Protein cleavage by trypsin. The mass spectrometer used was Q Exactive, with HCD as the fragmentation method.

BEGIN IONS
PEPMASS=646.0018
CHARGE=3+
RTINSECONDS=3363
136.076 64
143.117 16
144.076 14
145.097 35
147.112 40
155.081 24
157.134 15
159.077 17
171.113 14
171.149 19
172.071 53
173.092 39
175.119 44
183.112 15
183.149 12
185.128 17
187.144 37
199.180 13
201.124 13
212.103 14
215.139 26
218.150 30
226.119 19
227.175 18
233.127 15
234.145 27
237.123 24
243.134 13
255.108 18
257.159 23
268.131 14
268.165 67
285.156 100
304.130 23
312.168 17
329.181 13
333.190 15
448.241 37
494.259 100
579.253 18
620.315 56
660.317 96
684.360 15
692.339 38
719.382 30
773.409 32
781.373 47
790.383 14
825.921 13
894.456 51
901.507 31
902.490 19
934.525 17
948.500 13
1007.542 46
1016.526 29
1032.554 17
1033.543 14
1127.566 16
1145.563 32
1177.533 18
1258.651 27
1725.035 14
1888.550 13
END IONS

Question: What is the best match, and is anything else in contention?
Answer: ATLAGTYLEDKLPDTEAK
Certainty: 99%

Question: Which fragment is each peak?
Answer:
- y6, 660.317
- b3-18, 268.165
- Y immonium, 136.076
- y1, 147.112
- b2, 173.092
- y4, 448.241
- a2, 145.097
- y7, 773.409
- y10, 1145.563
- y8, 901.507
- y2, 218.150
- y9, 1016.526
- y11, 1258.651
- b2-18, 155.081
- y10-18, 1127.566
- y14(2+), 790.383
- y15(2+), 825.921
- y3-18, 329.181
- y2-17, 201.124

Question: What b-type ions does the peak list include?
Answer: b2.